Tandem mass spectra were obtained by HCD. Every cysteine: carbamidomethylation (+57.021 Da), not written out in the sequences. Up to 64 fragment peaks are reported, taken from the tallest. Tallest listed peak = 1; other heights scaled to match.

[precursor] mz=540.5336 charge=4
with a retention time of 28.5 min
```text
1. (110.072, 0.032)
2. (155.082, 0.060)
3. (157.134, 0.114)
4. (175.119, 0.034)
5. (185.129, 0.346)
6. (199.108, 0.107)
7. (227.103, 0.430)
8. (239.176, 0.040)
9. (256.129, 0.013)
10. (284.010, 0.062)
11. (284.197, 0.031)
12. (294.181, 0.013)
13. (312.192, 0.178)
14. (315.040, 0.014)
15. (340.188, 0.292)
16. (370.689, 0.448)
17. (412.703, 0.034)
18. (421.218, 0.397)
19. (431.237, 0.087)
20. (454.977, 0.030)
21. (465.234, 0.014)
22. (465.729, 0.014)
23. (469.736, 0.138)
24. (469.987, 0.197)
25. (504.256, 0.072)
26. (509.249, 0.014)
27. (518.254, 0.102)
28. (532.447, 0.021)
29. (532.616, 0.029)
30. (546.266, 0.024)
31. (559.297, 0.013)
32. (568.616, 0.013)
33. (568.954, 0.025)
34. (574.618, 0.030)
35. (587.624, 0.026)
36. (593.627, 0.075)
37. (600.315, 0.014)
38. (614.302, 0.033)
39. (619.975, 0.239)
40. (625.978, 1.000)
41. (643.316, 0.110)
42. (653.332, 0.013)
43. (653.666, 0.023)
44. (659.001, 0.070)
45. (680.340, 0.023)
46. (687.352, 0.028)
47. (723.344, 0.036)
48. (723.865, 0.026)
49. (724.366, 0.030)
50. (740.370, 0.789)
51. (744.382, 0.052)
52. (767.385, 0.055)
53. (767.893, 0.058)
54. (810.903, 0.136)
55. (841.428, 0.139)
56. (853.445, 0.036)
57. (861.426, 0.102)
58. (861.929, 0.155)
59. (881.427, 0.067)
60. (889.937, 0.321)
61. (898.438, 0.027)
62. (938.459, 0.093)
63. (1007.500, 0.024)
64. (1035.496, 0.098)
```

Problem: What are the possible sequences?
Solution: IAVPGTSSSRPQHPGQQQQR [0.99]

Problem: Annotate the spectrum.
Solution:
ion	m/z
y17^3	625.978
y7^2	421.218
b2	185.129
y16^2	889.937
y17^4 M+1	469.987
y15^2 M+1	861.929
y7	841.428
y17^4	469.736
y14^2	810.903
a2	157.134
y15^2	861.426
y17^2	938.459
y3	431.237
y16^3	593.627
y18^3	659.001
y16-NH3^2	881.427
PG internal	155.082
y13^2 M+1	767.893
y13^2	767.385
y6	744.382
y1	175.119
y7-NH3^2	412.703
imm H	110.072
b3	284.197
y15^3	574.618
y12^2 M+1	724.366
y5	687.352
y12^2	723.865
PGT internal	256.129
y4	559.297